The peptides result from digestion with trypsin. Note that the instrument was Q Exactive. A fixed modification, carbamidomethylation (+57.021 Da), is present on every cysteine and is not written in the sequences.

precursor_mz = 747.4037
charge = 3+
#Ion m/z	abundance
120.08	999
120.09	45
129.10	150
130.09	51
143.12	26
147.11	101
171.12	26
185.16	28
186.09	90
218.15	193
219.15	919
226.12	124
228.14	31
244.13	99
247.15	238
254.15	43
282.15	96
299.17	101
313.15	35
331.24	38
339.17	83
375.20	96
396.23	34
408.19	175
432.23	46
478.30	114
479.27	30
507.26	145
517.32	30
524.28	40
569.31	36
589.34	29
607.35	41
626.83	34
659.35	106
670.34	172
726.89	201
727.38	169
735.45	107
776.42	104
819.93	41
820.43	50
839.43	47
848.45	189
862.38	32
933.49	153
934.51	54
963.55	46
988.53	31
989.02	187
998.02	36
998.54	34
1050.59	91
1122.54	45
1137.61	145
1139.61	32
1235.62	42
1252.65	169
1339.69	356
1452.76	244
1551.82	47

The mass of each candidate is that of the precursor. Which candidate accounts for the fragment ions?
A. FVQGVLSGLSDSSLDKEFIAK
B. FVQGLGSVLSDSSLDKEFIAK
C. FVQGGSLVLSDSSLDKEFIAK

FVQGLGSVLSDSSLDKEFIAK, listed as B. b and y ions matched in the spectrum: 21 for A, 25 for B and 23 for C.

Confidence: 0.99
Peak annotations: 147.11 -> y1, 218.15 -> y2, 331.24 -> y3, 478.30 -> y4, 607.35 -> y5, 735.45 -> y6, 963.55 -> y8, 1050.59 -> y9, 1137.61 -> y10, 569.31 -> y10++, 1252.65 -> y11, 626.83 -> y11++, 1339.69 -> y12, 670.34 -> y12++, 1452.76 -> y13, 726.89 -> y13++, 1551.82 -> y14, 776.42 -> y14++, 819.93 -> y15++, 848.45 -> y16++, 933.49 -> y18++, 247.15 -> b2, 375.20 -> b3, 432.23 -> b4, 988.53 -> b10, 129.10 -> y1-H2O, 130.09 -> y1-NH3, 589.34 -> y5-H2O, 1235.62 -> y11-NH3, 839.43 -> y16-H2O++, 989.02 -> y19-NH3++, 219.15 -> a2, 143.12 -> int. GL-CO, 171.12 -> int. GL, 186.09 -> int. QG, 228.14 -> int. VQ, 244.13 -> int. DK, 299.17 -> int. QGL, 120.08 -> imm. F, 820.43 -> y15++ isotope